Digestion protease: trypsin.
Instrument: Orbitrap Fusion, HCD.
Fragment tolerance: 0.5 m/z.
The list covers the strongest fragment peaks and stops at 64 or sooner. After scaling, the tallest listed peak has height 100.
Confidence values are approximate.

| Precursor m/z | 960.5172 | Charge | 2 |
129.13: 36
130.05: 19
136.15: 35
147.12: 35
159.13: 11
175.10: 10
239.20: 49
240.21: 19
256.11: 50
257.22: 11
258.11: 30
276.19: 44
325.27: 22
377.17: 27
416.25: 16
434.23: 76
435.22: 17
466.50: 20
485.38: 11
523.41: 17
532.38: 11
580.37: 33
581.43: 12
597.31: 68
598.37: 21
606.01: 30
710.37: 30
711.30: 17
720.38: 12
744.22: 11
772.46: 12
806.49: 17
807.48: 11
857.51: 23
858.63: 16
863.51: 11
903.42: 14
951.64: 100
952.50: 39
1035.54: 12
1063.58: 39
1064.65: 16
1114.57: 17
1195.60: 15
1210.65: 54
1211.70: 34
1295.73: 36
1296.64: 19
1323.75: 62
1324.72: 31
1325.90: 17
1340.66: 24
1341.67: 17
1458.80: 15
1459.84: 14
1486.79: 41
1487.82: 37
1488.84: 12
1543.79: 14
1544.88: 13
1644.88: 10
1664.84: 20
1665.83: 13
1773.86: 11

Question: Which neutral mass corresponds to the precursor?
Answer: 1919.020 Da [(m/z − 1.00728) × 2].

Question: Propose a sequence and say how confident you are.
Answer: VRPLNPEGSLFLYGTEK
Reliability: 0.99
Alternative assignments: none close

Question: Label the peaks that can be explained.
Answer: 147.12 is y(1) +K, 276.19 is y(2) +E, 377.17 is y(3) +T, 434.23 is y(4) +G, 597.31 is y(5) +Y, 710.37 is y(6) +L, 857.51 is y(7) +F, 1114.57 is y(10) +GSL, 1340.66 is y(12) +PE, 1664.84 is y(15) +PLN, 256.11 is b(2) +VR, 580.37 is b(5) +PLN, 806.49 is b(7) +PE, 863.51 is b(8) +G, 1063.58 is b(10) +SL, 532.38 is b(10)^2, 1210.65 is b(11) +F, 606.01 is b(11)^2, 1323.75 is b(12) +L, 1486.79 is b(13) +Y, 1543.79 is b(14) +G, 772.46 is b(14)^2, 1644.88 is b(15) +T, 1773.86 is b(16) +E, 129.13 is y(1)-18, 258.11 is y(2)-18, 416.25 is y(4)-18, 239.20 is b(2)-17, 325.27 is a(3), 1458.80 is a(13), 951.64 is precursor-18^2, 136.15 is immonium Y, 435.22 is y(4) isotope, 581.43 is b(5) isotope, 598.37 is y(5) isotope, 711.30 is y(6) isotope, 858.63 is y(7) isotope, 1064.65 is b(10) isotope, 1211.70 is b(11) isotope, 1324.72 is b(12) isotope, 1341.67 is y(12) isotope, 1487.82 is b(13) isotope, 1544.88 is b(14) isotope, 1665.83 is y(15) isotope